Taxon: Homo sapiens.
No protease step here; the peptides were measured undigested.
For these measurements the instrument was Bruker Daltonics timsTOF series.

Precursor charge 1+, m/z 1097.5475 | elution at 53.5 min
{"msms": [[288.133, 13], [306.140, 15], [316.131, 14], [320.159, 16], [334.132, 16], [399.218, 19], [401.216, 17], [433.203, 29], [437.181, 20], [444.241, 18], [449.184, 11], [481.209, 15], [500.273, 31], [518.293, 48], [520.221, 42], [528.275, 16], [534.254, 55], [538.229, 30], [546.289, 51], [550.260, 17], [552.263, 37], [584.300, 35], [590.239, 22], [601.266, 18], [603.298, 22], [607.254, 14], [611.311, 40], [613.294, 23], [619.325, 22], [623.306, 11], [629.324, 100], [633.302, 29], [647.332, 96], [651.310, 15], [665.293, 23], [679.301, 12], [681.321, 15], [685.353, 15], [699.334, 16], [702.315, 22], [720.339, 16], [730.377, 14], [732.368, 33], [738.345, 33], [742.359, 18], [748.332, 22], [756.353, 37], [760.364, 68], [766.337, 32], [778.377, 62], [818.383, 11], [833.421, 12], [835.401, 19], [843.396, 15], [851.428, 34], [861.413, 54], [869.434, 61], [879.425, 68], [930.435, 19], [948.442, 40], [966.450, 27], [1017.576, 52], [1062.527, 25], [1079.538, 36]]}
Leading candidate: EVIGFTMTSL (99%)
Mods: none | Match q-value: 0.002 | Species: Homo sapiens | Measured neutral mass: 1096.540 Da | Order not fixed by the main ion series: E1-V2
Fragment ions: 288.13 int. GFT-H2O, 306.14 int. GFT, 399.22 b4, 433.20 y4-H2O, 437.18 int. GFTM, 481.21 int. FTMT, 518.29 a5, 528.28 b5-H2O, 534.25 y5-H2O, 546.29 b5, 552.26 y5, 629.32 b6-H2O, 647.33 b6, 681.32 y6-H2O, 699.33 y6, 738.35 y7-H2O, 756.35 y7, 760.36 b7-H2O, 778.38 b7, 851.43 y8-H2O, 861.41 b8-H2O, 869.43 y8, 879.43 b8, 948.44 b9-H2O, 966.45 b9, 1079.54 parent-H2O